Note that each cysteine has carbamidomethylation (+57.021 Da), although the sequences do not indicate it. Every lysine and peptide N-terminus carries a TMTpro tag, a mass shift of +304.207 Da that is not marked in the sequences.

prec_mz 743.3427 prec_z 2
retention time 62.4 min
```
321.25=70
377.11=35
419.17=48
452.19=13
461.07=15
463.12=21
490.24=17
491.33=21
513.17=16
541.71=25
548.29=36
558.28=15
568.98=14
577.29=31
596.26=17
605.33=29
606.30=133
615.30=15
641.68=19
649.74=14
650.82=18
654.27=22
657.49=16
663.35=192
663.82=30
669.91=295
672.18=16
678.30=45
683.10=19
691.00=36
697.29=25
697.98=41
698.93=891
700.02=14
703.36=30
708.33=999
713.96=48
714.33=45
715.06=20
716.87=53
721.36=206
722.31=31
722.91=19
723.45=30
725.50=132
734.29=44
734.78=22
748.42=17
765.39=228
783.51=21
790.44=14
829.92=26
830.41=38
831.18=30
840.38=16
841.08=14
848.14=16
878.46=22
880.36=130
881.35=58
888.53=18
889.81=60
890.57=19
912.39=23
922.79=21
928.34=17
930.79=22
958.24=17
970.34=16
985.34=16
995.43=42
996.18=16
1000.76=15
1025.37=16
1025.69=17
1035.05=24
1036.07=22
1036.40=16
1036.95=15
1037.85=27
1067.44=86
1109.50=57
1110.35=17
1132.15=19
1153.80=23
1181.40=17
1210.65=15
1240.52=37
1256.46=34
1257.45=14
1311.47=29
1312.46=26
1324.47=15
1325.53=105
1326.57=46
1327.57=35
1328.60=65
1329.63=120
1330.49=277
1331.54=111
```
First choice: WDDCVEMAR, fairly high, 90%
Formula: C56[13C]7H97N15[15N]2O20S2; Theoretical neutral mass: 1484.6713 Da; Intensity explained: 18%; Backbone bonds with an ion: 7 of 8; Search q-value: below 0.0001
Fragment assignments: y3 377.11, b1 491.33, y5 605.33, b2 606.30, b3-H2O 703.36, b3 721.36, b3 M+1 722.31, y6 765.39, y7 880.36, b4 881.35, y8 995.43, b6 1109.50, b6 M+1 1110.35, b7 1240.52, b8 1311.47, b8 M+1 1312.46

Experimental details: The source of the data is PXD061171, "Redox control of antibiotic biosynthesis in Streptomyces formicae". The material is from Streptomyces formicae. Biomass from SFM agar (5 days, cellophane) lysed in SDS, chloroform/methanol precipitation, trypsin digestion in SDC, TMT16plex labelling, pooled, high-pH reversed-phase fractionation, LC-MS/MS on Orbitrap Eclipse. The protease here was trypsin. The measurements used Orbitrap Eclipse as the mass spectrometer and CID for fragmentation. Fragment masses are of low resolution, good to about 0.5 m/z.